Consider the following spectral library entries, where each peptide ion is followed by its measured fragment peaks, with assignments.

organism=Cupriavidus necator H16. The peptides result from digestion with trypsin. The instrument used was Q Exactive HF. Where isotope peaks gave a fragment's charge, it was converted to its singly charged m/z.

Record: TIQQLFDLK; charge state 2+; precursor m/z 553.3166
	101.0714 : 277 "immonium Q"
	120.0810 : 114 "immonium F"
	126.0917 : 12
	128.0812 : 14
	129.0658 : 46
	129.1025 : 200 "y1-H2O"
	130.0863 : 94 "y1-NH3"
	133.0606 : 25
	142.1228 : 67
	143.1178 : 66
	146.0923 : 34
	147.1129 : 160 "y1"
	169.1343 : 19
	171.1128 : 24
	175.1188 : 18
	185.1279 : 12
	187.1442 : 999 "a2"
	197.1287 : 25 "b2-H2O"
	201.1228 : 23
	210.8372 : 22
	210.8620 : 39
	215.1390 : 82 "b2"
	233.1653 : 18
	239.1134 : 42
	240.0971 : 88
	242.1496 : 28 "IQ internal"
	242.1869 : 26 "y2-H2O"
	257.1251 : 53 "QQ internal"
	260.1971 : 222 "y2"
	263.1026 : 30 "FD internal"
	280.6291 : 13
	308.1595 : 15
	325.1859 : 23 "b3-H2O"
	343.1983 : 15 "b3"
	352.1966 : 16
	353.1820 : 94
	370.2055 : 25 "IQQ internal"
	375.2234 : 59 "y3"
	376.1867 : 74 "LFD internal"
	471.6406 : 11
	487.2249 : 19
	499.2591 : 11
	517.7845 : 10
	522.2921 : 71 "y4"
	614.2933 : 47
	615.2834 : 18
	617.3365 : 13
	635.3804 : 72 "y5"
	745.3862 : 14
	746.4125 : 18 "y6-NH3"
	763.4401 : 20 "y6"
	783.5650 : 11
	873.4807 : 25 "y7-H2O"
	874.4678 : 90 "y7-NH3"
	891.4843 : 66
Match confidence: secure, 99%

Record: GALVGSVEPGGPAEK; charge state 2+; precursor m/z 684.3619
	101.0715 : 50 "a2"
	110.0715 : 66
	129.0664 : 51 "b2"
	129.1024 : 250 "y1-H2O"
	144.2671 : 56
	147.1128 : 65 "y1"
	169.0967 : 49 "PA internal"
	185.1648 : 195
	197.1287 : 209
	210.0393 : 300
	212.1029 : 48 "PGG internal"
	226.1179 : 89 "GPA internal"
	236.4322 : 50
	242.1499 : 999 "b3"
	298.1394 : 54 "PAE internal"
	299.1738 : 53
	313.2244 : 92
	325.1853 : 50
	352.1972 : 45
	380.1919 : 68 "PGGPA internal"
	420.1878 : 47
	444.2431 : 107 "y4"
	491.2174 : 51
	501.2671 : 68 "y5"
	509.2377 : 71 "PGGPAE internal"
	558.2830 : 51 "y6"
	655.3412 : 775 "y7"
	766.3727 : 94 "y8-H2O"
	784.3808 : 141 "y8"
	883.4451 : 49 "y9"
	1009.4760 : 61 "y11-H2O"
	1027.5129 : 463 "y11"
	1126.5762 : 60 "y12"
Match confidence: secure, 99%

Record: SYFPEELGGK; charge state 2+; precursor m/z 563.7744
	101.0720 : 50
	102.0558 : 26 "immonium E"
	103.0548 : 49
	104.5077 : 22
	110.0717 : 56
	116.0714 : 25
	119.8177 : 17
	120.0811 : 879 "immonium F"
	128.1071 : 19
	129.0666 : 25
	129.1026 : 126 "y1-H2O"
	130.0866 : 48 "y1-NH3"
	136.0759 : 339 "immonium Y"
	138.0899 : 20
	141.1027 : 44
	147.1127 : 85 "y1"
	155.1173 : 33
	158.0935 : 25
	159.0766 : 17
	160.0750 : 26
	169.0977 : 42
	169.1337 : 24
	175.1197 : 89
	178.0868 : 61
	183.1500 : 22
	186.1242 : 32 "y2-H2O"
	197.1290 : 30
	199.1087 : 38 "PE-CO internal"
	204.1350 : 66 "y2"
	211.1462 : 41
	211.1712 : 65
	217.1344 : 26
	223.1080 : 999 "a2"
	226.1184 : 35
	227.1030 : 67 "PE internal"
	228.1362 : 21 "LGG internal"
	229.1185 : 19
	244.1333 : 18 "y3-NH3"
	244.1644 : 24
	245.1321 : 20
	251.1030 : 306 "b2"
	261.1568 : 101 "y3"
	333.5022 : 17
	341.2196 : 33
	342.2225 : 38
	356.1439 : 114 "PEE internal"
	365.1941 : 36 "y7++"
	374.2408 : 110 "y4"
	414.9640 : 26
	469.2267 : 52
	503.2871 : 52 "y5"
	601.2863 : 20
	632.3273 : 33 "y6"
	662.2047 : 21
	662.3414 : 23
	729.3779 : 367 "y7"
	739.0626 : 21
	876.4414 : 112 "y8"
	1090.0096 : 22
Match confidence: secure, 99%

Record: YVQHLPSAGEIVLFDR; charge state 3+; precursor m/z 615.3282
	101.0713 : 143 "immonium Q"
	102.0554 : 373 "immonium E"
	110.0717 : 321 "immonium H"
	115.0873 : 62
	116.0710 : 102
	120.0811 : 473 "immonium F"
	129.0656 : 100 "AG internal"
	129.1023 : 158
	130.0504 : 55
	130.0870 : 83
	136.0760 : 759 "immonium Y"
	136.0868 : 58
	143.1183 : 93
	147.1129 : 152
	158.0928 : 97 "y1-NH3"
	159.0772 : 62 "SA internal"
	159.0919 : 64
	167.0806 : 51 "PS-H2O internal"
	170.0447 : 63
	175.1191 : 999 "y1"
	185.0927 : 65 "PS internal"
	185.1652 : 402 "IV-CO internal"
	187.0719 : 206 "GE internal"
	197.1290 : 64
	199.0722 : 60
	213.1607 : 219 "IV internal"
	215.1397 : 63
	216.0957 : 55 "SAG internal"
	223.1554 : 67 "HL-CO internal"
	230.1133 : 75
	233.1647 : 130
	235.1446 : 236 "a2"
	249.0989 : 109
	251.1494 : 77 "HL internal"
	254.1495 : 69
	263.1357 : 115 "b2"
	273.1195 : 179 "y2-NH3"
	290.1459 : 126 "y2"
	300.1566 : 52 "GEI internal"
	305.2697 : 106
	365.1889 : 89
	379.2095 : 70 "QHL internal"
	415.4688 : 56
	420.1875 : 148 "y3-NH3"
	437.2145 : 478 "y3"
	442.1943 : 61 "PSAGE internal"
	478.2825 : 50
	506.2718 : 113
	528.2549 : 251 "b4"
	550.2983 : 897 "y4"
	600.3079 : 70
	611.3050 : 58
	613.3450 : 152 "a5"
	637.8417 : 53
	641.3420 : 650 "b5"
	649.3669 : 996 "y5"
	762.4459 : 253 "y6"
	821.2265 : 53
	840.4086 : 56
	948.5206 : 54 "y8"
	953.4817 : 100 "b9"
	1082.5164 : 353 "b10"
	1442.4702 : 56
	1494.4700 : 52
Match confidence: secure, 99%